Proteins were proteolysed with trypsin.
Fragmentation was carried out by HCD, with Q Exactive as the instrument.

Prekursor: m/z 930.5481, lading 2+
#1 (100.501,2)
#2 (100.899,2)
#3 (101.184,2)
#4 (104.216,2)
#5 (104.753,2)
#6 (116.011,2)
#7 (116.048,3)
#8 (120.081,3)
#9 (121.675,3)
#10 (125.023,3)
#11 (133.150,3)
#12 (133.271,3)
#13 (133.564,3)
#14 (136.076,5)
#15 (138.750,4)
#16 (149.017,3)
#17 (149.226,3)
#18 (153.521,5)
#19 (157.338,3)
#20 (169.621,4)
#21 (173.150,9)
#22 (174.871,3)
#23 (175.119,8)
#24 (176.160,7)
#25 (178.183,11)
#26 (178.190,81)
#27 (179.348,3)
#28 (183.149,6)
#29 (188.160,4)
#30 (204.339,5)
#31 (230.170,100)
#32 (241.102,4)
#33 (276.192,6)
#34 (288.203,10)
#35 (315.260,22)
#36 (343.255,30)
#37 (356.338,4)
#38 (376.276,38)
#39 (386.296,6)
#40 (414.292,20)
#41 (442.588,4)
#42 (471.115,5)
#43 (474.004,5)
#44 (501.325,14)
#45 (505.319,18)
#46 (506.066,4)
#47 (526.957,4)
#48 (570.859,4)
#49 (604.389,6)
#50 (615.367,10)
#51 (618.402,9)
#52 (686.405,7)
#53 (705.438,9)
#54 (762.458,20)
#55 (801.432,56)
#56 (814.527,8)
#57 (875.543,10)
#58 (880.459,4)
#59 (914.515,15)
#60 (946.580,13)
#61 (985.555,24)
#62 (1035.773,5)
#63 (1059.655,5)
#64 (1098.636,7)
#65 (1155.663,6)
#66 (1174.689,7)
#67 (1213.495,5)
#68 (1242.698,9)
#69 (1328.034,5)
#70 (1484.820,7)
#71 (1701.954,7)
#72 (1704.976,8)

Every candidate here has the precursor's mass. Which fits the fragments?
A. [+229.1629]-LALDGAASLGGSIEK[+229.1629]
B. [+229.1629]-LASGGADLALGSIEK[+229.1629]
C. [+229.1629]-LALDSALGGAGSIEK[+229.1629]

B: [+229.1629]-LASGGADLALGSIEK[+229.1629]. How many b and y ions match? 11 for A, 21 for B and 11 for C.

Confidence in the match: 99%
Marked peaks:
cleaved tag	230.170
a1	315.260
b1	343.255
y1	376.276
a2	386.296
b2	414.292
b3	501.325
y2	505.319
b5	615.367
y3	618.402
b6	686.405
y4	705.438
y5	762.458
b7	801.432
y6	875.543
b8	914.515
y7	946.580
b9	985.555
y8	1059.655
b10	1098.636
b11	1155.663
y9	1174.689
b12	1242.698
b14	1484.820